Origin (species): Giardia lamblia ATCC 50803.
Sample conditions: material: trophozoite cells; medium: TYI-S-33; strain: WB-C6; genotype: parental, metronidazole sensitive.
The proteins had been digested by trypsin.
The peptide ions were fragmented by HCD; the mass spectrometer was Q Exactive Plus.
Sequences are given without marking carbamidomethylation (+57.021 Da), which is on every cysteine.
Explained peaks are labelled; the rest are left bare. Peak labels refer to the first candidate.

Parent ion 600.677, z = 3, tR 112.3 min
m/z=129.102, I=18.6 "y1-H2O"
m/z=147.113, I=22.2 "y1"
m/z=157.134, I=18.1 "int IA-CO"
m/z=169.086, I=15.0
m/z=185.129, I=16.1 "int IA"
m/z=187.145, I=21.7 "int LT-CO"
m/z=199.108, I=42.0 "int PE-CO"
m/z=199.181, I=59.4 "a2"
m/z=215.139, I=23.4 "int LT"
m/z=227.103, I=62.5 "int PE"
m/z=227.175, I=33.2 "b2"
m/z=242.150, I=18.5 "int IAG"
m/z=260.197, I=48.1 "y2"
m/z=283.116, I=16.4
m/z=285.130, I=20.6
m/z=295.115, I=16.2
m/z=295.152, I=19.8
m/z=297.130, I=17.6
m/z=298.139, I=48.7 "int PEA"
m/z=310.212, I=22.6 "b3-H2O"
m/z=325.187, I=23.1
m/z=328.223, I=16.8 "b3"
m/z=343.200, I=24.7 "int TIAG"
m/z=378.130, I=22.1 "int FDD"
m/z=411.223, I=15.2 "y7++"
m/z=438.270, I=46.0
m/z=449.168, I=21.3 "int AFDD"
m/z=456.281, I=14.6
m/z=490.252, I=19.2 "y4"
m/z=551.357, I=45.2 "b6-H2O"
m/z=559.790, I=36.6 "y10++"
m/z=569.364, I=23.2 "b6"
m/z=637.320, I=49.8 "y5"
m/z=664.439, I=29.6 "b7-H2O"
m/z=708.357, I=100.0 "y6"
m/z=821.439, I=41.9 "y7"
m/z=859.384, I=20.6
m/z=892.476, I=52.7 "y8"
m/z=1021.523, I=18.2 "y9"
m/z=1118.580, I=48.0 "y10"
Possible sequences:
  LLTIAGIPEALAFDDIK (0.99)
Molecular formula: C84H138N18O25 | Bond coverage: 12 of 16 | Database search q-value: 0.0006 | From protein: Uncharacterized protein (GL50803_009861, A8BL74) | Measured neutral mass: 1799.009 Da